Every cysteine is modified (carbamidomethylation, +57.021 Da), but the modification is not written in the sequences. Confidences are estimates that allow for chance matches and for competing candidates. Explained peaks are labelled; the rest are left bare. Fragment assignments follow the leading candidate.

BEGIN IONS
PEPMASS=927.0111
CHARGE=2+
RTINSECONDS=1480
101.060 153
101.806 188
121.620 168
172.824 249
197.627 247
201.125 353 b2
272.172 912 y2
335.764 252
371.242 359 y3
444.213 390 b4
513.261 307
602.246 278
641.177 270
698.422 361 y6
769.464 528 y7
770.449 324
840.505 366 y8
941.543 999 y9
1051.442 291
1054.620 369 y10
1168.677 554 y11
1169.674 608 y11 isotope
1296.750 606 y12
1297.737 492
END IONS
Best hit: TVNELQNLTAAEVVVPR
Estimated confidence: 0.99
Alternative assignments: nothing close
Mods: none
Theoretical neutral mass: 1852.0054 Da
Mass error: +1.2 ppm
Intensity explained: 67%
Bonds covered: 11 of 16
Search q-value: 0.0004
Species: Homo sapiens
Precursor neutral mass: 1852.008 Da
Order not shown by the fragments: T1-V2, N3-E4, E12-V14, P16-R17

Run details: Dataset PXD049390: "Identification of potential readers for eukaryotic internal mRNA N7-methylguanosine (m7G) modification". Sample from Homo sapiens. The sample: strain: HepG2; material: cell lysate; extract: biotinylated RNA probe streptavidin pull-down; fraction: gel band 05. Enzyme: trypsin. Instrument = Orbitrap Fusion Lumos.